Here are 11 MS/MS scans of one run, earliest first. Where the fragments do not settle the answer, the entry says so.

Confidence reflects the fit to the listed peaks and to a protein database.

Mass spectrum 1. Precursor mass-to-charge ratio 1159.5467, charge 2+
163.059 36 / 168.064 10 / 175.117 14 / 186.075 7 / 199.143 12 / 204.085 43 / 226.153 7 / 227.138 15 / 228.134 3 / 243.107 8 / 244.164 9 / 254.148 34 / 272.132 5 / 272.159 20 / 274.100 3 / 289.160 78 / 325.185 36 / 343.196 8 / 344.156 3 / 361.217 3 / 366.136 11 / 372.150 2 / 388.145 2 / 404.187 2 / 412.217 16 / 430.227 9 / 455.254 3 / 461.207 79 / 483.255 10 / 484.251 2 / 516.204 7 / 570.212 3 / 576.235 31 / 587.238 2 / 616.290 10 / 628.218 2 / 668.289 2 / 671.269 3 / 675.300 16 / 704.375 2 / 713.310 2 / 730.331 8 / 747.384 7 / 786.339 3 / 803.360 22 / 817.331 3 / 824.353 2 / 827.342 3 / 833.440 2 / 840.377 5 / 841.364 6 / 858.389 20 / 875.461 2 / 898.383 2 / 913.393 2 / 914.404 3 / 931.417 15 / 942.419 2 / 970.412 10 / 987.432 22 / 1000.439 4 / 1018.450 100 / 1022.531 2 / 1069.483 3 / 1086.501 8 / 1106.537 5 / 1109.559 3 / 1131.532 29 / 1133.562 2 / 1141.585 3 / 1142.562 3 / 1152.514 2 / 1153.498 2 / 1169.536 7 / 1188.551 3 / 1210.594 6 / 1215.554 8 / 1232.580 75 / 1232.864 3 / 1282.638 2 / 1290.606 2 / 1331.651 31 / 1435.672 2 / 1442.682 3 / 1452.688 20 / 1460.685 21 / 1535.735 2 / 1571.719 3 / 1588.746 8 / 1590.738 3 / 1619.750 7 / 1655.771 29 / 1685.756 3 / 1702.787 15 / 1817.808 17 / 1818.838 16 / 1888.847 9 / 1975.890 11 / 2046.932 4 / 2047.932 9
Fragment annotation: none
Likeliest peptide: unidentified
Observed mass: 2317.079 Da

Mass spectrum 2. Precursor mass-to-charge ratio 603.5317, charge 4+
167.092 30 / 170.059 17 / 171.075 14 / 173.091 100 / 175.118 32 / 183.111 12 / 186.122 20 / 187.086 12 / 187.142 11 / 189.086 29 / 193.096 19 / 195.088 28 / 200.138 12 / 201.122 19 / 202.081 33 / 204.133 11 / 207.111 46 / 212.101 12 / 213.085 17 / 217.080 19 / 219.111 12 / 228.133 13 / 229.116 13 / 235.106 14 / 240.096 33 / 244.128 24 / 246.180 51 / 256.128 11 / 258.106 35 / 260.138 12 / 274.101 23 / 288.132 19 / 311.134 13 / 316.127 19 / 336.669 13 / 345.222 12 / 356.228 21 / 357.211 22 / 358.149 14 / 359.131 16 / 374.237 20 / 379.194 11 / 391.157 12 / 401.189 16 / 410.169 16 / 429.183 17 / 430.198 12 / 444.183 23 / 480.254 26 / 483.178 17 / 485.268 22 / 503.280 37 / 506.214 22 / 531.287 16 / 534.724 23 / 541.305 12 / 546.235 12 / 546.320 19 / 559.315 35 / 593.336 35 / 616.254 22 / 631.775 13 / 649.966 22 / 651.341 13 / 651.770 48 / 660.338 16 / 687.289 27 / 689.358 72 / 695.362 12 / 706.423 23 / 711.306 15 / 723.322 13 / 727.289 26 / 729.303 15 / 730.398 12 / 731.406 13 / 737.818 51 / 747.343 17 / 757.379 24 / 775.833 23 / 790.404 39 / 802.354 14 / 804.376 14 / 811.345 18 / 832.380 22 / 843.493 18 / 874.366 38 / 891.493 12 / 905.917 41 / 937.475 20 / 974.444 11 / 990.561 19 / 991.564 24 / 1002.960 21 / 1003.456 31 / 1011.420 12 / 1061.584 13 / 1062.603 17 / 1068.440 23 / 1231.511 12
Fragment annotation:
b_2 173.091
b_3 244.128
y_2 246.180
y_5-NH3 2+ 336.669
y_3-H2O 356.228
y_3-NH3 357.211
int. YGH 358.149
y_3 374.237
int. AYGH 429.183
int. WEQ 444.183
y_4-H2O 485.268
y_4 503.280
b_11 2+ 631.775
y_15 3+ 649.966
y_5 689.358
y_17 3+ 723.322
b_13-NH3 2+ 729.303
b_13 2+ 737.818
y_6 790.404
b_14-H2O 2+ 802.354
b_14 2+ 811.345
y_13 2+ 832.380
y_14 2+ 905.917
y_7 937.475
y_15 2+ 974.444
y_16 2+ 1002.960
y_16 2+ iso1 1003.456
Likeliest peptide: TAAYGHFGRED(+57.02)PDFTWEQVK, probability 35% or TAAYGHFGRE(+57.02)DPDFTWEQVK, probability 35%
The peaks do not settle the modification site.
Observed mass: 2410.098 Da

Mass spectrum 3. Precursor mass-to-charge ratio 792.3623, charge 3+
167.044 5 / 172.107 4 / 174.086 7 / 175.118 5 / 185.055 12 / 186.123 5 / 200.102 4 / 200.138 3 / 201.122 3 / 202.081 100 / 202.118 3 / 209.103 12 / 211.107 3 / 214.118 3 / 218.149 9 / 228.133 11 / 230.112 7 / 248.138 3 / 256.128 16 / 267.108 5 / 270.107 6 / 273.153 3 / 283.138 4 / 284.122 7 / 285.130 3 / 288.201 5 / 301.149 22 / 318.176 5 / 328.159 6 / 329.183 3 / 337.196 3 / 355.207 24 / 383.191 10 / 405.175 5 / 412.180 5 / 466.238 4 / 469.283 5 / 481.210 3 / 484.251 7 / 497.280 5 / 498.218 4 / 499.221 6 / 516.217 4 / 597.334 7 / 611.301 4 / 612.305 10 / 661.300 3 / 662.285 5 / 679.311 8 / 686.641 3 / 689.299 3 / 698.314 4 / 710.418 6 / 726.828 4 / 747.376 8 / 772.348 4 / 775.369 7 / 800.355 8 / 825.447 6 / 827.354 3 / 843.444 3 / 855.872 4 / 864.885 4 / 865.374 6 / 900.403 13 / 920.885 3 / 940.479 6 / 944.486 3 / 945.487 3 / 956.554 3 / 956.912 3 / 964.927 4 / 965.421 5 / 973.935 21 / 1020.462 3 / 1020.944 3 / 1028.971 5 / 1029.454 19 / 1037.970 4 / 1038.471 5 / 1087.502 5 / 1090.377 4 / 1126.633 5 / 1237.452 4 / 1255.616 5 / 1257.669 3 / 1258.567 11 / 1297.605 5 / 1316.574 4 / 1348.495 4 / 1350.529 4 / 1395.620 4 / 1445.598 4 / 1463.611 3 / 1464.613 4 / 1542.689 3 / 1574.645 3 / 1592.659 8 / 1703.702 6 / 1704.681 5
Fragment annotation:
a_2 174.086
b_2-NH3 185.055
int. NV-CO 186.123
y_2-H2O 200.138
y_2-NH3 201.122
b_2 202.081
int. HA 209.103
int. NV 214.118
y_2 218.149
int. VQ 228.133
int. EH 267.108
a_3 273.153
b_3-H2O 283.138
b_3-NH3 284.122
b_3 301.149
y_3-H2O 337.196
y_3 355.207
b_4-NH3 412.180
y_4-H2O 466.238
y_4 484.251
y_5 597.334
y_6 710.418
y_12 2+ 726.828
y_13 2+ 800.355
y_7 825.447
y_14-H2O 2+ 855.872
y_14 2+ 864.885
y_15 2+ 900.403
y_8 940.479
y_16-H2O 2+ 964.927
y_16-NH3 2+ 965.421
y_16 2+ 973.935
y_17-H2O 2+ 1028.971
y_17-NH3 2+ 1029.454
y_17 2+ 1037.970
y_17 2+ iso1 1038.471
y_18 2+ 1087.502
y_11 1258.567
Likeliest peptide: SNVQFAEFH(+57.02)GTC(+57.02)DDILEHAK, probability 40% or SNVQFAE(+57.02)FHGTC(+57.02)DDILEHAK, probability 35%
The peaks do not settle the modification site.
Observed mass: 2374.065 Da

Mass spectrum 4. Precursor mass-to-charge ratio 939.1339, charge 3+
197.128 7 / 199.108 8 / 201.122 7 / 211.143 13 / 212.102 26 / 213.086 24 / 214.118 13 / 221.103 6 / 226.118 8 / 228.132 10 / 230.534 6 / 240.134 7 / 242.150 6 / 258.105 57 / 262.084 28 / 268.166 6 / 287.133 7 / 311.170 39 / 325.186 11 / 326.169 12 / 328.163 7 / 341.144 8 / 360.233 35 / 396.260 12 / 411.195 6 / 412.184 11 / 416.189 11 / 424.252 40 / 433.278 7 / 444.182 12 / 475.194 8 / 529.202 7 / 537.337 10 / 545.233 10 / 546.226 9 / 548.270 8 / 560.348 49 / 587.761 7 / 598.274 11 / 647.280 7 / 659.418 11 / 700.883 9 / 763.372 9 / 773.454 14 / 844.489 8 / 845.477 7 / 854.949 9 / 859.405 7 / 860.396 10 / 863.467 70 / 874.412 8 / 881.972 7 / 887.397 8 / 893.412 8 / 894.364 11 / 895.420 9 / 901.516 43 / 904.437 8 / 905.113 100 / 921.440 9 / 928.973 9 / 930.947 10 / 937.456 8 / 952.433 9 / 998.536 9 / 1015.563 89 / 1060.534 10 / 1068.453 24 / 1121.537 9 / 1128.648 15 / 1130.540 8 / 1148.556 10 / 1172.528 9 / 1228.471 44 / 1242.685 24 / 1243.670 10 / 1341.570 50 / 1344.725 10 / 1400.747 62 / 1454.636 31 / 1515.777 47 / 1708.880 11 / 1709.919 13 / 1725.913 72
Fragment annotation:
int. SI 201.122
int. PI 211.143
int. NV 214.118
int. NI 228.132
b_3 258.105
int. NM(+15.99) 262.084
int. TAN 287.133
int. PID 326.169
y_2 360.233
a_4 416.189
b_4 444.182
int. NVNM(+15.99) 475.194
b_5 545.233
y_4 560.348
y_5 659.418
y_13 2+ 700.883
y_6 773.454
y_7 844.489
y_16-NH3 2+ 854.949
y_16 2+ 863.467
y_8 901.516
y_9-NH3 998.536
y_9 1015.563
y_10 1128.648
y_11 1242.685
y_13 1400.747
b_14-H2O 1454.636
y_14 1515.777
y_16-NH3 1708.880
y_16 1725.913
Likeliest peptide: DAAWTANVNM(+15.99)PIDGTNINGANVSIK(+57.02)R, probability 70%
Observed mass: 2814.380 Da

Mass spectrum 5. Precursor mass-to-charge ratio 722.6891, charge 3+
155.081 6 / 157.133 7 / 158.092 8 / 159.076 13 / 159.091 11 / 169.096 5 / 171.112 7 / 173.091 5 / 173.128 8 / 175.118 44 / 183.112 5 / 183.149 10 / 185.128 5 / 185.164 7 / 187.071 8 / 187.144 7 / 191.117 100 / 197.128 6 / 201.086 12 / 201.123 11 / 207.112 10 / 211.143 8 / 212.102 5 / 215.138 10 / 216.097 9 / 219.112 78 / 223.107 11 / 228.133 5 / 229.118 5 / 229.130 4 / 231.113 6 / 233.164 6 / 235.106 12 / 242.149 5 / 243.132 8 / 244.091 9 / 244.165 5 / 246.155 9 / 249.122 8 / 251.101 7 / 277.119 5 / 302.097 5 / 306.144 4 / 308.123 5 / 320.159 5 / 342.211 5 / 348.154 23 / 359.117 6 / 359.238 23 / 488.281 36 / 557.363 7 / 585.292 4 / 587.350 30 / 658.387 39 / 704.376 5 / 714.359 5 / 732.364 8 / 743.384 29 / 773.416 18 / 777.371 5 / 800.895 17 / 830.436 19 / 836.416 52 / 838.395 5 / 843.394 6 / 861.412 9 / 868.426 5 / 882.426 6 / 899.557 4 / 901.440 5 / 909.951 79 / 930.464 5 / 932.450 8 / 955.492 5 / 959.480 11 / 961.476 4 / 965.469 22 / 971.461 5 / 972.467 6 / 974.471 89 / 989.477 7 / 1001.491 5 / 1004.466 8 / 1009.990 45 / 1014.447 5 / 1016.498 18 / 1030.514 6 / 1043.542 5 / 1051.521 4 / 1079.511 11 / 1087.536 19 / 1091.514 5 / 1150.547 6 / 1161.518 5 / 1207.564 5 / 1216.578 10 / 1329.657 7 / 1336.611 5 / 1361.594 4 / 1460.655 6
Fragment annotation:
int. IA-CO 157.133
y_1-NH3 158.092
int. AD-CO 159.076
int. AV 171.112
int. AE-CO 173.091
y_1 175.118
int. IA 185.128
int. AD 187.071
a_2 191.117
int. AE 201.086
int. VE-CO 201.123
int. IE-CO 215.138
int. D(+57.02)A-CO 216.097
b_2 219.112
int. VE 229.118
y_2-NH3 229.130
int. IE 243.132
int. D(+57.02)A 244.091
y_2 246.155
int. EF-CO 249.122
int. EF 277.119
int. ED(+57.02) 302.097
a_3 320.159
y_3-NH3 342.211
b_3 348.154
int. GED(+57.02) 359.117
y_3 359.238
y_4 488.281
y_5 587.350
y_6 658.387
y_13 2+ 743.384
y_14 2+ 800.895
y_7 830.436
y_15 2+ 836.416
y_16-NH3 2+ 901.440
y_16 2+ 909.951
y_8 959.480
y_17-H2O 2+ 965.469
y_17 2+ 974.471
y_18 2+ 1009.990
y_9 1016.498
a_9 1051.521
b_9 1079.511
y_10 1087.536
b_10 1150.547
b_11 1207.564
y_11 1216.578
y_12 1329.657
b_12 1336.611
Likeliest peptide: FAEFADRIEAGED(+57.02)AVEIAR, probability 60% or FAEFADRIEAGE(+57.02)DAVEIAR, probability 15%
The peaks do not settle the modification site.
Observed mass: 2165.045 Da

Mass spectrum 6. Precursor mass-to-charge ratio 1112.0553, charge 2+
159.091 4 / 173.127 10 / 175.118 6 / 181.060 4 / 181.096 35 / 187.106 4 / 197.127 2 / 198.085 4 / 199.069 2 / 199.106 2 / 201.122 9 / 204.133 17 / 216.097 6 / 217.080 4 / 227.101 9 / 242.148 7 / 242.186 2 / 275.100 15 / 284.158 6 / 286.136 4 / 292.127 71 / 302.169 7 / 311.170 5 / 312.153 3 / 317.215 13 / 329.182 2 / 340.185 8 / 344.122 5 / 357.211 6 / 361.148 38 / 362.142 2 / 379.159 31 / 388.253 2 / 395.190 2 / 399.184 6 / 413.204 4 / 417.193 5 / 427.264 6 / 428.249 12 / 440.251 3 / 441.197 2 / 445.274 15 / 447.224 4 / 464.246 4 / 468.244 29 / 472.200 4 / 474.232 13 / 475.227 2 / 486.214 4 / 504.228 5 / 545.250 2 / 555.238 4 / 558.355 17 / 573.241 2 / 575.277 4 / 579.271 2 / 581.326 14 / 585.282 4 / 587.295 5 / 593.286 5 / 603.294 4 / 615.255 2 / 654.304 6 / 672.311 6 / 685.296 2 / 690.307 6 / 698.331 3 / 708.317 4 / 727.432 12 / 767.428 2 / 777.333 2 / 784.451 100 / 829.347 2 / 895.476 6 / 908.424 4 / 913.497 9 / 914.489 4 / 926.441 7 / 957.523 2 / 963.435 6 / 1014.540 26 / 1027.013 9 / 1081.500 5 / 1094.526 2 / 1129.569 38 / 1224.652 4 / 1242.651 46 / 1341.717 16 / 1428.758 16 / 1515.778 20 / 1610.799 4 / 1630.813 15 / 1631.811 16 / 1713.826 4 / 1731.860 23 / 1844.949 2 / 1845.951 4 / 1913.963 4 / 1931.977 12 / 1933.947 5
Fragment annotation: none
Likeliest peptide: unknown
Observed mass: 2222.096 Da

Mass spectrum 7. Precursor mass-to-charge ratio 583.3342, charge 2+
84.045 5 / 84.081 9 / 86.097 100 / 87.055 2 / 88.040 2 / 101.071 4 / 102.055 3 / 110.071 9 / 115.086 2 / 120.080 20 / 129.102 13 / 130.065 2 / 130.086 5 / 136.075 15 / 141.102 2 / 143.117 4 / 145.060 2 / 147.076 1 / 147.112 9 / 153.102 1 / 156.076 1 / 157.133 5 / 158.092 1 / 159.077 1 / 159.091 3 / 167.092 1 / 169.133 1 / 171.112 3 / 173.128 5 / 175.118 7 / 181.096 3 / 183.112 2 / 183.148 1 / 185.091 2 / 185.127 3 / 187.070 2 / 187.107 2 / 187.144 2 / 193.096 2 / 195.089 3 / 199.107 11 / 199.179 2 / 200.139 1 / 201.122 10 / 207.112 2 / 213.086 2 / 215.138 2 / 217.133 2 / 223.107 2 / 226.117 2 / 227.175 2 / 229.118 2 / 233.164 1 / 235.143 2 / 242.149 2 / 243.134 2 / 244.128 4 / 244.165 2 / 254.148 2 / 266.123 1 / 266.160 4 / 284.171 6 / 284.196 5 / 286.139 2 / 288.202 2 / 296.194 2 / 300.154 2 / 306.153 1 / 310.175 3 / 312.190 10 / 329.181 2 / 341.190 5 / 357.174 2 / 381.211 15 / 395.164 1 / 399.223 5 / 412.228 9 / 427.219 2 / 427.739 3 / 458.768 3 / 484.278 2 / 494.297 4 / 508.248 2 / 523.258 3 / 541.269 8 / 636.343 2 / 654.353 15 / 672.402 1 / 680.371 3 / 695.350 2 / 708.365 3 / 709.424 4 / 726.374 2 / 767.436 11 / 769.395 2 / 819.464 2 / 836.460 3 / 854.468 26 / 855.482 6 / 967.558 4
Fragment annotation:
imm E-H2O 84.045
imm K-NH3 84.081
imm L/I 86.097
imm E 102.055
imm H 110.071
y_1-H2O 129.102
y_1-NH3 130.086
y_1 147.112
int. AL-CO 157.133
int. GH-CO 167.092
a_2 171.112
int. LS-CO 173.128
b_2-H2O 181.096
int. LS-H2O 183.112
int. AL 185.127
int. GH 195.089
b_2 199.107
int. LL-CO 199.179
int. LS 201.122
int. LE-CO 215.138
int. LL 227.175
int. LE 243.134
int. AGH 266.123
y_2-H2O 266.160
y_2 284.171
a_3 284.196
b_3 312.190
y_3 341.190
b_4-H2O 381.211
int. EAGH 395.164
b_4 399.223
y_4 412.228
y_8 2+ 427.739
y_9 2+ 484.278
b_5-H2O 494.297
y_5-H2O 523.258
y_5 541.269
y_6-H2O 636.343
y_6 654.353
y_7 767.436
y_8-H2O 836.460
y_8 854.468
y_9 967.558
Likeliest peptide: (+27.99)-VALSLLEAGHK, probability 90%
Precursor error: +3.1 ppm; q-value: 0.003; Source protein: NAD(P)-binding domain-containing protein (PTTT1_LOCUS31397, A0A8J9SAC1); Observed mass: 1164.654 Da

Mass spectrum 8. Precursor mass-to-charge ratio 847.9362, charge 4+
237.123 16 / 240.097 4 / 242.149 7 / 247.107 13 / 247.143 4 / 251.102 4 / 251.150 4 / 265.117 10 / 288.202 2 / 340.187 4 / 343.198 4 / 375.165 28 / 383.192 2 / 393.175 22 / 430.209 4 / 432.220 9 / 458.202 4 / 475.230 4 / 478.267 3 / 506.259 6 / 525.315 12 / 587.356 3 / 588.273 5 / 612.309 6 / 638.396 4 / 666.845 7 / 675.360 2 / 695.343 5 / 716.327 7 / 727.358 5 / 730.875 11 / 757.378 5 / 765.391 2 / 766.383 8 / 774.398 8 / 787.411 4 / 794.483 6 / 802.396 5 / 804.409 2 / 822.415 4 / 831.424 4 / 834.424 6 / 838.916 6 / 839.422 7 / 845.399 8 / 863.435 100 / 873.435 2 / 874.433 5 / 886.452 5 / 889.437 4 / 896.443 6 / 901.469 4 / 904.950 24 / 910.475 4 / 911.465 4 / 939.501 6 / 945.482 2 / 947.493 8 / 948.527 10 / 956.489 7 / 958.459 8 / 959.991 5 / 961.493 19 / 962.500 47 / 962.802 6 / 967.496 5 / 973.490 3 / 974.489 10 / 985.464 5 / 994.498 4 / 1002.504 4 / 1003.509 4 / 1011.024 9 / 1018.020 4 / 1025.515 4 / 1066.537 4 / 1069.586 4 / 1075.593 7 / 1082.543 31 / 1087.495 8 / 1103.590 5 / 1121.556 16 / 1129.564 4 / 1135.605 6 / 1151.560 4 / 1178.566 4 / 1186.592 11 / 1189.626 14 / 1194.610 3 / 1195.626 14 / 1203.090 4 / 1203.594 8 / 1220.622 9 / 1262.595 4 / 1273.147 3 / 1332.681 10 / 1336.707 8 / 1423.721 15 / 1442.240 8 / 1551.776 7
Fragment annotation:
a_2 237.123
int. QI 242.149
b_2-H2O 247.107
int. IH 251.150
b_2 265.117
int. IPQ(+0.98) 340.187
int. TQI 343.198
b_3-H2O 375.165
b_3 393.175
int. PANF 430.209
y_8 2+ 432.220
a_4 478.267
b_4 506.259
int. PANFTG 588.273
y_6 695.343
y_7 766.383
y_8 863.435
y_24 3+ 886.452
y_16 2+ 901.469
b_16-H2O 2+ 910.475
y_9-NH3 945.482
y_9 962.500
b_17-H2O 2+ 974.489
b_18-H2O 2+ 1018.020
y_10 1075.593
y_11 1189.626
y_22-NH3 2+ 1220.622
y_12 1336.707
y_13 1423.721
y_26 2+ 1442.240
y_14 1551.776
Likeliest peptide: YTQIPQ(+0.98)LSSSRPLDIHQSFNIVPANFTGTR, probability 80% or YTQIPQLSSSRPLDIHQ(+0.98)SFNIVPANFTGTR, probability 5%
Source protein: Peptidase C14 caspase domain-containing protein (PTTT1_LOCUS21408, A0A8J9T2N6); Observed mass: 3387.716 Da

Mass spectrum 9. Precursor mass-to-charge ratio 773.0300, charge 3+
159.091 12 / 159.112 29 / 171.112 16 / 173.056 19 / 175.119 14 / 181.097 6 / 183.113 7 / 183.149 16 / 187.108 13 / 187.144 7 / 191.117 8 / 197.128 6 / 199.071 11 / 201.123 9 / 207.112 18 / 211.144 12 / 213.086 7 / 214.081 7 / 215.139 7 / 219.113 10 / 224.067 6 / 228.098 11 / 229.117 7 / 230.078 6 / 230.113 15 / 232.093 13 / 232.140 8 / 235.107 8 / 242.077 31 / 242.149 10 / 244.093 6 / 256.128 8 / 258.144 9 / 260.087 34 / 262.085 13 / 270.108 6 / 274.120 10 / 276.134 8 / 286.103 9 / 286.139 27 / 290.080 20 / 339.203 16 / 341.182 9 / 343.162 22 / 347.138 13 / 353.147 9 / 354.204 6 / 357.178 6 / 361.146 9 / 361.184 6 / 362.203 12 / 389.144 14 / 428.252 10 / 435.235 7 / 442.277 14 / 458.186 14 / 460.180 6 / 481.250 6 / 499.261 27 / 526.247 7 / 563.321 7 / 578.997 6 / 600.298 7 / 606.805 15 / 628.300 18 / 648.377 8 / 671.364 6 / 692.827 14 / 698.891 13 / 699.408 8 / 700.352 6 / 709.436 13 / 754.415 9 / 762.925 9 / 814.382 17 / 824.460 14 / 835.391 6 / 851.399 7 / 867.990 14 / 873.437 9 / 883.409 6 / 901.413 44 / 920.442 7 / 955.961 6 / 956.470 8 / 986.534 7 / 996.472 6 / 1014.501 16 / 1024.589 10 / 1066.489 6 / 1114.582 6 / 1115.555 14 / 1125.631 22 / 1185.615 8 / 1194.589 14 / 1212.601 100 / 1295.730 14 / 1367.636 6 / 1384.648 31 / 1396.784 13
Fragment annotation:
imm W 159.091
b_2 173.056
a_3 232.093
b_3-H2O 242.077
int. AGL 242.149
y_2-NH3 258.144
b_3 260.087
int. FAG 276.134
int. GLD 286.139
int. GLD(+57.02) 343.162
int. AGLD 357.178
y_3 362.203
b_4-H2O 389.144
int. DGLD(+57.02) 458.186
b_5-H2O 460.180
y_4-H2O 481.250
y_4 499.261
y_10 2+ 606.805
y_5 628.300
y_11 2+ 692.827
y_6 814.382
y_14 2+ 835.391
y_7-H2O 883.409
y_7 901.413
y_16 2+ 920.442
y_17 2+ 955.961
y_17 2+ iso1 956.470
y_8 1014.501
y_9 1115.555
y_10-H2O 1194.589
y_10 1212.601
y_11-NH3 1367.636
y_11 1384.648
Likeliest peptide: DGSFAGLDGLD(+57.02)PTLSWEHSQK, probability 90%
Precursor error: +1.0 ppm; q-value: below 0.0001; Source protein: Gfo/Idh/MocA-like oxidoreductase N-terminal domain-containing protein (PHATRDRAFT_49287, B7GA38); Observed mass: 2316.068 Da

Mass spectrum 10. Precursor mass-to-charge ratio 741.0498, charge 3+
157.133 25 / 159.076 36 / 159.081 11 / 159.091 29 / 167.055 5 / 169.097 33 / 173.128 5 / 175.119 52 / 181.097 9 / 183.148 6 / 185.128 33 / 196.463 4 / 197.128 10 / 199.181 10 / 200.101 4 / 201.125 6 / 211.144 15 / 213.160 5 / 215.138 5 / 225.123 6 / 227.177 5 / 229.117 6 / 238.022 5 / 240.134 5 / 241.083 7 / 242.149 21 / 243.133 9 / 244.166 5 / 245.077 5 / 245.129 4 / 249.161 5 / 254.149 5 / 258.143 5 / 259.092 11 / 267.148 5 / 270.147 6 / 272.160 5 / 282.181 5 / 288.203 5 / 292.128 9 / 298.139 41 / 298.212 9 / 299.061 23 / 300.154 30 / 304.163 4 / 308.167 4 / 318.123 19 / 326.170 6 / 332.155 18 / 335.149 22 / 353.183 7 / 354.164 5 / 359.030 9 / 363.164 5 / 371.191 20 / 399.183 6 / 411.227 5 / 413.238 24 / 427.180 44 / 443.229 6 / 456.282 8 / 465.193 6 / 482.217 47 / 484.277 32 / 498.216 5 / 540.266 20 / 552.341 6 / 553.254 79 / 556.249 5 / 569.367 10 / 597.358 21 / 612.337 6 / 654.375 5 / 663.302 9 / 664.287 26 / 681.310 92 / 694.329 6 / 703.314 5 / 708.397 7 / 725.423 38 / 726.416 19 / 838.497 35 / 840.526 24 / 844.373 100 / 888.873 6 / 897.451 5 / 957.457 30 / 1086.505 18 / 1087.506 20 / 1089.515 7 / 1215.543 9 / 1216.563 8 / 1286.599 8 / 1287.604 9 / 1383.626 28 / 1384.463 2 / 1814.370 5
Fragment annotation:
a_2 157.133
int. PA 169.097
y_1 175.119
int. LP-CO 183.148
b_2 185.128
int. LL-CO 199.181
int. QA 200.101
int. LP 211.144
int. EL-CO 215.138
int. EL-H2O 225.123
int. LL 227.177
int. EE-H2O 241.083
int. LQ 242.149
int. EL 243.133
int. EE 259.092
int. LE(+57.02)-CO 272.160
int. LPA 282.181
int. YQ 292.128
int. PAE 298.139
b_3 298.212
int. LE(+57.02) 300.154
y_2-NH3 318.123
y_2 335.149
int. YQA 363.164
int. LLE(+57.02) 413.238
int. PAEE 427.180
a_4 456.282
y_3-NH3 465.193
y_3 482.217
b_4 484.277
int. PAEEL 540.266
y_4 553.254
a_5 569.367
b_5 597.358
y_5-NH3 664.287
y_5 681.310
b_6-NH3 708.397
b_6 725.423
b_7 838.497
y_6 844.373
y_7 957.457
y_8 1086.505
y_8 iso1 1087.506
y_9 1215.543
y_11 1383.626
Likeliest peptide: ALLE(+57.02)LQLPAEELYQAFC(+57.02)R, probability 70% or (+57.02)-ALLELQLPAEELYQAFC(+57.02)R, probability 20%
The peaks do not settle the modification site.
Source protein: Tr-type G domain-containing protein (PTTT1_LOCUS10886, A0A8J9X1A3); Observed mass: 2220.128 Da

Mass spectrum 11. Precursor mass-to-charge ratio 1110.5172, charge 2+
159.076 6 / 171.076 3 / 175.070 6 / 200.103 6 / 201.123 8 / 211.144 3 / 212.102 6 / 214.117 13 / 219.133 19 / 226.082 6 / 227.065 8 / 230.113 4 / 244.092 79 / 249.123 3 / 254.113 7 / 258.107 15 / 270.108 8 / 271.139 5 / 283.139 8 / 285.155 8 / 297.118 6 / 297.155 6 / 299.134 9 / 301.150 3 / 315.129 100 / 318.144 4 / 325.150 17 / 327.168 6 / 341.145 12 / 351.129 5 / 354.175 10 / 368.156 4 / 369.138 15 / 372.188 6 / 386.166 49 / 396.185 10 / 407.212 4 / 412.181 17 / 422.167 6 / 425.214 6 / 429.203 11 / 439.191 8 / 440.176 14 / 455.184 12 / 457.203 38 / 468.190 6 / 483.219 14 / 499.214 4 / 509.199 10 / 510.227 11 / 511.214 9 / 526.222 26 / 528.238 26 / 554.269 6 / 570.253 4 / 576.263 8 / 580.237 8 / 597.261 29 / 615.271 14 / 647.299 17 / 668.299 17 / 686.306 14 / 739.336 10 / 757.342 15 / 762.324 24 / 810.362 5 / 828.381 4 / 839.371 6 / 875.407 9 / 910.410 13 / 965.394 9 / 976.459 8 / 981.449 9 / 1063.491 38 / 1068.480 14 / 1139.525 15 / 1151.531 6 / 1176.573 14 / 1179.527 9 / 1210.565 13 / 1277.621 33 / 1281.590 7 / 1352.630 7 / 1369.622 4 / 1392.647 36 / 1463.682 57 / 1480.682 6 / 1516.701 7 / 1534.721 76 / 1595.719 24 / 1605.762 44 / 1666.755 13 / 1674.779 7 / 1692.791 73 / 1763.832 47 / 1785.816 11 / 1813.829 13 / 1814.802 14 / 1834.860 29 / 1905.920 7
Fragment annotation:
int. AS 159.076
int. SS 175.070
int. QA 200.103
y_2-H2O 201.123
int. AAS-H2O 212.102
int. AAA 214.117
y_2 219.133
b_2-H2O 226.082
b_2-NH3 227.065
int. AAS 230.113
b_2 244.092
int. FT 249.123
int. AAD 258.107
int. QAA 271.139
int. AAAA 285.155
b_3-H2O 297.118
int. AAAS 301.150
b_3 315.129
b_4-H2O 368.156
b_4-NH3 369.138
b_4 386.166
y_4 407.212
b_5-H2O 439.191
b_5-NH3 440.176
b_5 457.203
b_6-H2O 510.227
b_6-NH3 511.214
b_6 528.238
b_7-H2O 597.261
b_7 615.271
b_8-H2O 668.299
b_8 686.306
b_9-H2O 739.336
b_9 757.342
y_7 762.324
b_10-H2O 810.362
b_10 828.381
y_8 875.407
y_9 976.459
y_10 1063.491
b_13-H2O 1139.525
y_11 1176.573
y_12 1277.621
y_13 1392.647
y_14 1463.682
y_15-H2O 1516.701
y_15 1534.721
b_17 1595.719
y_16 1605.762
b_18 1666.755
y_17-H2O 1674.779
y_17 1692.791
y_18 1763.832
a_19 1785.816
b_19 1813.829
y_19 1834.860
y_20 1905.920
Likeliest peptide: DQAAAASAAADTISTLDAFTSSL, carrying a sodium ion in place of a proton (+21.982 Da) at an undetermined site, probability 90%
Source protein: Uncharacterized protein (PTTT1_LOCUS10776, A0A8J9S4S7); Observed mass: 2219.020 Da

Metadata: The biological material was derived from Phaeodactylum tricornutum. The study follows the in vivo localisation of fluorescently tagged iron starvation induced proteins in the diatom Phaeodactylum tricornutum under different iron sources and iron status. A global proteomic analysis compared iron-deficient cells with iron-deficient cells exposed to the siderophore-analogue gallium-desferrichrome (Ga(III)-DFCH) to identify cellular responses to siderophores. Recorded for this sample: material: cells. Digested with trypsin. Instrument of acquisition: Q Exactive Plus.